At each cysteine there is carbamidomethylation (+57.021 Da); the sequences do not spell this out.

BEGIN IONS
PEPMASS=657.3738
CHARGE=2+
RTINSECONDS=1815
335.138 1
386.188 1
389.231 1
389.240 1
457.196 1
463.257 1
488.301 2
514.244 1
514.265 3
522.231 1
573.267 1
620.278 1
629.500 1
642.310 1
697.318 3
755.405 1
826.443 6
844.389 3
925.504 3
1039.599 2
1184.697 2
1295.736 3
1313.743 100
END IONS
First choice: ERIDAGIAVIEK
Match confidence: 90%
Next best: none close
Modifications: none
Chemical formula: C57H100N16O19
Precursor mass error: -1.5 ppm
Explained intensity: 85%
From protein: 3-hydroxybutyryl-CoA dehydrogenase (CCNA_00752, A0A0H3C7Q1)
Residues: 38-49
Measured neutral mass: 1312.733 Da
Interpreted peaks: 389.240 = y3+, 488.301 = y4+, 1184.697 = y11+, 514.265 = b4+, 642.310 = b6+, 755.405 = b7+, 826.443 = b8+, 925.504 = b9+, 463.257 = b9++, 1313.743 = prec+

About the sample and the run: Source species: Caulobacter vibrioides NA1000. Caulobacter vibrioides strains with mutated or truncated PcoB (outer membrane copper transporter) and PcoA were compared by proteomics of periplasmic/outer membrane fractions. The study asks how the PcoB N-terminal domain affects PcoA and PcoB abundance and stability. Digestion was done with trypsin. Spectra were acquired on timsTOF Pro.